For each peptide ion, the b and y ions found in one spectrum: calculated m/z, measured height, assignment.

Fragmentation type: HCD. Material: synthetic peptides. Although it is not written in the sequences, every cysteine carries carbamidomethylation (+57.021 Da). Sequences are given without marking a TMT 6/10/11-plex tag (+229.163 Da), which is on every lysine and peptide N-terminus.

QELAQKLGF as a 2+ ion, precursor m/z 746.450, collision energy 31
	358.229; 350 b1
	487.271; 560 b2
	578.858; 810 b6++
	600.355; 420 b3
	635.400; 1000 b7++
	663.911; 780 b8++
	671.393; 510 b4
	693.450; 300 y4
	799.451; 300 b5
	821.508; 270 y5
	892.545; 570 y6
	1005.629; 440 y7
	1134.672; 430 y8

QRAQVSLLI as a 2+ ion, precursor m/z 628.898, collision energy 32
	132.102; 30 y1
	245.186; 150 y2
	357.216; 30 b4++
	358.229; 10 b1
	406.751; 50 b5++
	450.267; 280 b6++
	506.809; 780 b7++
	514.330; 10 b2
	563.351; 1000 b8++
	713.426; 10 b4
	812.494; 30 b5
	899.526; 60 b6
	1012.610; 140 b7
	1125.694; 30 b8

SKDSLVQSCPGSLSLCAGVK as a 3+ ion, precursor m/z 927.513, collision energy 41
	317.202; 110 b1
	337.734; 20 b2++
	376.276; 1000 y1
	395.247; 660 b3++
	438.762; 410 y6++
	475.344; 160 y2
	495.305; 560 b5++
	532.366; 470 y3
	544.839; 530 b6++
	603.403; 370 y4
	608.869; 470 b7++
	652.385; 180 b8++
	674.460; 50 b2
	732.400; 80 b9++
	739.389; 30 y12++
	763.433; 390 y5
	789.487; 330 b3
	809.437; 40 b11++
	876.517; 390 y6
	963.549; 230 y7
	989.603; 320 b5
	1076.634; 40 y8
	1088.672; 210 b6
	1163.666; 40 y9
	1216.730; 130 b7
	1317.740; 80 y11
	1463.793; 30 b9

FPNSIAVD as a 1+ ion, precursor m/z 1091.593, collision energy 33
	233.113; 10 y2
	377.239; 1000 b1
	474.291; 50 b2
	588.334; 180 b3
	675.366; 520 b4
	715.362; 160 y7
	788.450; 460 b5
	859.488; 590 b6
	958.556; 280 b7

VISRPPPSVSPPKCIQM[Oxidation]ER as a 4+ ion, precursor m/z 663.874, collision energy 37
	175.119; 800 y1
	304.162; 100 y2
	329.239; 600 b1
	343.232; 1000 b4++
	442.323; 400 b2
	529.355; 200 b3
	532.327; 200 b8++
	581.861; 200 b9++
	601.042; 300 b13+++
	624.329; 200 y14+++
	625.377; 600 b10++
	654.385; 400 b14+++
	685.456; 300 b4
	692.080; 300 b15+++
	702.370; 200 y9++
	734.766; 500 b16+++
	745.886; 100 y10++
	783.778; 100 b17+++
	826.792; 200 b18+++
	887.463; 200 y13++
	935.989; 100 y14++
	984.516; 100 y15++

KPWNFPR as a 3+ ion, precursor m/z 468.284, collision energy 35
	175.119; 200 y1
	272.172; 150 y2
	294.218; 540 b1++
	342.744; 40 b2++
	408.711; 70 y6++
	419.240; 90 y3
	435.784; 160 b3++
	492.805; 910 b4++
	533.283; 170 y4
	566.339; 250 b5++
	587.428; 130 b1
	719.362; 160 y5
	816.415; 1000 y6
	984.603; 30 b4

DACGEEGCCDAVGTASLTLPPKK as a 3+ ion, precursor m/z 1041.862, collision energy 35
	345.197; 50 b1
	376.276; 120 y1
	416.234; 50 b2
	464.323; 320 y4++
	520.865; 40 y5++
	571.389; 30 y6++
	576.265; 80 b3
	633.286; 20 b4
	671.447; 30 y8++
	733.534; 30 y2
	762.329; 160 b5
	786.000; 30 y11++
	830.586; 170 y3
	891.372; 190 b6
	927.639; 1000 y4
	948.393; 110 b7
	1040.723; 110 y5
	1108.424; 150 b8
	1141.771; 90 y6
	1254.855; 30 y7
	1268.454; 30 b9
	1341.887; 40 y8
	1383.481; 130 b10
	1412.924; 20 y9
	1454.518; 150 b11
	1553.587; 100 b12
	1610.608; 30 b13

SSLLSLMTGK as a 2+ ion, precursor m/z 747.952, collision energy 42
	317.202; 390 b1
	376.276; 240 y1
	404.234; 910 b2
	433.297; 480 y2
	517.318; 1000 b3
	534.345; 570 y3
	630.402; 680 b4
	665.385; 470 y4
	717.434; 820 b5
	778.469; 220 y5
	830.518; 350 b6
	865.501; 430 y6
	961.559; 190 b7
	978.586; 190 y7
	1062.607; 70 b8
	1091.670; 50 y8
	1119.628; 20 b9
	1178.702; 60 y9

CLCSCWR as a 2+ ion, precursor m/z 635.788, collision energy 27
	175.119; 1000 y1
	361.198; 140 y2
	390.201; 550 b1
	503.285; 290 b2
	608.261; 90 y4
	663.316; 390 b3
	750.348; 420 b4
	768.292; 370 y5
	881.376; 380 y6
	910.378; 710 b5
	1096.458; 330 b6

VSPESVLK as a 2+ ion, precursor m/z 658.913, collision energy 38
	329.239; 1000 b1
	376.276; 790 y1
	416.271; 770 b2
	451.281; 10 y6++
	489.360; 480 y2
	494.797; 10 y7++
	588.428; 130 y3
	642.366; 170 b4
	675.460; 280 y4
	729.398; 160 b5
	804.503; 50 y5
	828.466; 180 b6
	901.556; 450 y6
	941.551; 120 b7
	988.588; 390 y7

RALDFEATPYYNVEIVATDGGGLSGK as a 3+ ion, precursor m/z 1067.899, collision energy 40
	343.213; 241 b4++
	376.276; 724 y1
	386.271; 149 b1
	433.297; 563 y2
	481.269; 379 b6++
	516.787; 287 b7++
	520.329; 942 y3
	567.311; 460 b8++
	570.393; 80 b3
	615.838; 230 b9++
	633.413; 218 y4
	685.419; 851 b4
	690.435; 241 y5
	697.369; 701 b10++
	747.456; 241 y6
	778.901; 310 b11++
	804.478; 1000 y7
	832.488; 80 b5
	835.922; 942 b12++
	885.457; 299 b13++
	919.505; 471 y8
	949.978; 276 b14++
	961.530; 379 b6
	1020.552; 414 y9
	1032.568; 276 b7
	1091.589; 586 y10
	1133.615; 517 b8
	1190.658; 264 y11
	1303.742; 92 y12
	1393.731; 218 b10
	1556.795; 80 b11

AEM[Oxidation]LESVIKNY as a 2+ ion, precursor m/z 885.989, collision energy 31
	301.207; 628 b1
	430.250; 814 b2
	577.285; 209 b3
	653.382; 1000 y3
	690.369; 163 b4
	738.431; 930 b9++
	766.466; 582 y4
	795.452; 744 b10++
	865.534; 395 y5
	906.444; 209 b6
	952.567; 977 y6
	1005.512; 349 b7
	1081.609; 651 y7
	1118.596; 233 b8
	1194.693; 442 y8
	1341.729; 140 y9
	1470.771; 116 y10

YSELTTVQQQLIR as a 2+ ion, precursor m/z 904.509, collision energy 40
	175.119; 890 y1
	288.203; 140 y2
	393.234; 590 b1
	401.287; 140 y3
	480.266; 450 b2
	529.346; 140 y4
	609.308; 1000 b3
	657.404; 90 y5
	722.392; 490 b4
	785.463; 150 y6
	823.440; 410 b5
	884.531; 140 y7
	924.488; 460 b6
	985.579; 150 y8
	1023.556; 190 b7
	1086.627; 190 y9
	1151.615; 150 b8
	1199.711; 200 y10
	1279.673; 50 b9
	1328.753; 90 y11
	1415.785; 180 y12
	1633.900; 70 b12

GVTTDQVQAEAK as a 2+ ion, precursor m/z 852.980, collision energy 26
	376.276; 438 y1
	386.260; 375 b2
	447.313; 562 y2
	487.308; 188 b3
	576.355; 125 y3
	588.355; 125 b4
	647.393; 250 y4
	703.382; 1000 b5
	775.451; 438 y5
	874.520; 125 y6
	930.509; 250 b7
	1002.578; 500 y7
	1058.568; 125 b8
	1258.648; 125 b10
	1319.700; 62 y10